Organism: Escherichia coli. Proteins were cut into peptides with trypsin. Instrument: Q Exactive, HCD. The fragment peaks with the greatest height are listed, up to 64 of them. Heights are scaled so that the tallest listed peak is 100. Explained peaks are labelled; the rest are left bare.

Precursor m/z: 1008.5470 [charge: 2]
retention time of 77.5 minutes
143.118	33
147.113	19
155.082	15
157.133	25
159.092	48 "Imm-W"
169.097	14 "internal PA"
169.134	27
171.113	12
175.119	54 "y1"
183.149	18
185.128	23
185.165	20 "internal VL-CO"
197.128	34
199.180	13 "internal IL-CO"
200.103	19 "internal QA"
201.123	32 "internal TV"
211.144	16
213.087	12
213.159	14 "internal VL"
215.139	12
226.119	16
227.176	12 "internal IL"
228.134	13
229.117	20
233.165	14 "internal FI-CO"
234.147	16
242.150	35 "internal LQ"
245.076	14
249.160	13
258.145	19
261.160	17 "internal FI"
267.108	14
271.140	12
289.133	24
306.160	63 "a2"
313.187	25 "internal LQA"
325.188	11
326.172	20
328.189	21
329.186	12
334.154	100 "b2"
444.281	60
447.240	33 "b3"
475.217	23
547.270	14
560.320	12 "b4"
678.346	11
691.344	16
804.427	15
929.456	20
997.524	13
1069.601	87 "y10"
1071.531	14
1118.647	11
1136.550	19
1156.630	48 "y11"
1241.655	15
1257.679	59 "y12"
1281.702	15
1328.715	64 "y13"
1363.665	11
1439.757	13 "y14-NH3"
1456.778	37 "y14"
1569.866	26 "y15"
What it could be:
- WFILQATSPAANVLETVR: 90%
PTMs: none
Calculated monoisotopic mass: 2015.0840 Da
Matched intensity: 54%
Bonds covered: 8 of 17
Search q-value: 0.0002
Protein match: Aminopeptidase N (pepN, P04825)
Position in protein: 749-766
Protein's organism: Escherichia coli
Measured neutral mass: 2015.079 Da
Residues the ladder does not order: W1-F2, P9-V17